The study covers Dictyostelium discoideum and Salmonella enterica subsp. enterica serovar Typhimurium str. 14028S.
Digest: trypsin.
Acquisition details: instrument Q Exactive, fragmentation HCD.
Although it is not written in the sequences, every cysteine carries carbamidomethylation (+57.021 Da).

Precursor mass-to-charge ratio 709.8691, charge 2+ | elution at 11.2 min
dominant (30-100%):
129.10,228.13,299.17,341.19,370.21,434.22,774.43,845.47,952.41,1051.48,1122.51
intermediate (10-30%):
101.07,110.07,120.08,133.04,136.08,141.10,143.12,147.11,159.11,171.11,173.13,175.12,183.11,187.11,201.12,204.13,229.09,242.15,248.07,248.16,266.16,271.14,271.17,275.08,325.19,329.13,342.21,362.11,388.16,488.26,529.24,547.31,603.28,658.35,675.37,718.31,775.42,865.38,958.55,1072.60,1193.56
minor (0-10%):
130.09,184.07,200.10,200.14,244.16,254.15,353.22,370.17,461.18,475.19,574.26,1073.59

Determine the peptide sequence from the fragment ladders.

Since the precursor at m/z 709.8691 has charge 2+, its neutral mass is 1417.724 Da.

y ions, from the C-terminus, starting at water plus a proton (19.018):
y1 147.11: +128.09 = K
y2 248.16: +101.05 = T
y? 434.22: +186.06 = a gap that could be W, or A + D, or E + G
y? 547.31: +113.09 = L/I
y? 675.37: +128.06 = Q
y? 774.43: +99.06 = V
y? 845.47: +71.04 = A
y? 958.55: +113.08 = L/I
y? 1072.60: +114.05 = N
Delta mass, final y ion to intact peptide (MH+): 346.13 = an unassigned stretch

b ions: N-terminus first, starting mass one proton (1.007):
b2 187.11: +186.10 = a gap that could be S + V
b4 461.18: +274.07 = a gap that could be C(+57.02) + N
b5 574.26: +113.08 = L/I

Across the two ladders, b 187.11 to the complement of y 1072.60: 160.03 = C(+57.02)

Combined: [gap 186.10]CNLAVQL[gap 186.06]TK. These steps give only the mass of each gap. L = Leu or Ile.

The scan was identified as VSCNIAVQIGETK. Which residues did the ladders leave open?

VS accounts for the 186.10 gap (calc. 186.100).
GE accounts for the 186.06 gap (calc. 186.064).
Its calculated mass is 1417.724 Da, and the precursor gives 1417.724.

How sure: 99%
Fragment matches: 101.07 is Imm-Q, 129.10 is y1-H2O, 130.09 is y1-NH3, 133.04 is Imm-C(cam), 147.11 is y1, 159.11 is a2, 187.11 is b2, 248.16 is y2, 299.17 is NIA internal, 329.13 is b3-H2O, 362.11 is SCN internal, 388.16 is CNI internal, 434.22 is y4, 461.18 is b4, 475.19 is SCNI internal, 547.31 is y5, 574.26 is b5, 658.35 is y6-NH3, 675.37 is y6, 774.43 is y7, 845.47 is y8, 958.55 is y9, 1072.60 is y10